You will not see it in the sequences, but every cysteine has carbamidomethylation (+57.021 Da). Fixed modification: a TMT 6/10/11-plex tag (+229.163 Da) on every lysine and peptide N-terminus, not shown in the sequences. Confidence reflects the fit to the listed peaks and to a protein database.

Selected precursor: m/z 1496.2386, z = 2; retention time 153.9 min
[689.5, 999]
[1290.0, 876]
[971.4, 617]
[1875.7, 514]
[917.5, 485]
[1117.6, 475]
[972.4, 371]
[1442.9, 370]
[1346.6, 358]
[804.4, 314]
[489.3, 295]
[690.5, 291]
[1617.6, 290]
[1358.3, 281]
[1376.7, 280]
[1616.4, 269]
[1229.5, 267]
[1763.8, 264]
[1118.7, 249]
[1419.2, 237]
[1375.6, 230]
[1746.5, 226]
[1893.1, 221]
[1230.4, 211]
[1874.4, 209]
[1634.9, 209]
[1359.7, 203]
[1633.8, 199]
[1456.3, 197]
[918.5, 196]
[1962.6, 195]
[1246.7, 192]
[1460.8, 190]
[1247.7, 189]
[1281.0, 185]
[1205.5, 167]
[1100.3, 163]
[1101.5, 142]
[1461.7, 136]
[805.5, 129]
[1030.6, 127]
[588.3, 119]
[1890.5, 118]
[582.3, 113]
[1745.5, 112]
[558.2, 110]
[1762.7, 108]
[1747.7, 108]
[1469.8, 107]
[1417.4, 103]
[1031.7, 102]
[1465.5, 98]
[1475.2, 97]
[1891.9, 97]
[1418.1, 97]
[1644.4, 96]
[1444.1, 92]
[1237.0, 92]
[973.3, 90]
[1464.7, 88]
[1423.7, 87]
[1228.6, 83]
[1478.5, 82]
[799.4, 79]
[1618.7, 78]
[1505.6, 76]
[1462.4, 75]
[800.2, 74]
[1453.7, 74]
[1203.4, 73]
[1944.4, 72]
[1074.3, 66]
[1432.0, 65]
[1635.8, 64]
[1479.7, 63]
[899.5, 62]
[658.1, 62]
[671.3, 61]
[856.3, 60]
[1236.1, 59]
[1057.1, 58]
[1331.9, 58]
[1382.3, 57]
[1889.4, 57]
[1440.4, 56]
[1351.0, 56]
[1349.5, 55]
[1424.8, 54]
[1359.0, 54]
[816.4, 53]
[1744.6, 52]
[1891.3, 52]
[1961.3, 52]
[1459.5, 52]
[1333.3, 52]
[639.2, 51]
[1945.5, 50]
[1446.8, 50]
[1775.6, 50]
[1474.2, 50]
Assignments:
489.3 → y(2)
588.3 → y(3)
689.5 → y(4)
804.4 → y(5)
917.5 → y(6)
1030.6 → y(7)
1117.6 → y(8)
1246.7 → y(9)
1375.6 → y(10)
1633.8 → y(12)
1891.9 → y(14)
1205.5 → y(19)(2+)
1290.0 → y(21)(2+)
582.3 → b(4)
639.2 → b(5)
799.4 → b(6)
856.3 → b(7)
971.4 → b(8)
1100.3 → b(9)
1229.5 → b(10)
1745.5 → b(14)
671.3 → y(4)-H2O
899.5 → y(6)-H2O
1228.6 → y(9)-H2O
1459.5 → a(12)
690.5 → y(4) 13C
805.5 → y(5) 13C
918.5 → y(6) 13C
972.4 → b(8) 13C
1031.7 → y(7) 13C
1101.5 → b(9) 13C
1118.7 → y(8) 13C
1230.4 → b(10) 13C
1247.7 → y(9) 13C
1634.9 → y(12) 13C
First choice: AIPAGCGDEEEEEEESILDTVLK, probability 0.99
Mods: only the fixed ones
Formula: C121[13C]8H209N27[15N]2O49S
Calculated mass: 2990.4684 Da
Precursor error: -1.9 ppm
Share of listed intensity explained: 51%
Cleavages seen: 18 of 22
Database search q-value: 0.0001
Protein: Complexin-2 (Cplx2, P84086)
Location: 100-122
Taxon: Mus musculus

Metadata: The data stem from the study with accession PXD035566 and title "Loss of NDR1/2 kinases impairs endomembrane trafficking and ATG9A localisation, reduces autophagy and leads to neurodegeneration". The sample comes from Mus musculus. The digest was prepared with trypsin. Fragmentation: CID; instrument: Orbitrap Eclipse. Fragment tolerance: 0.5 m/z.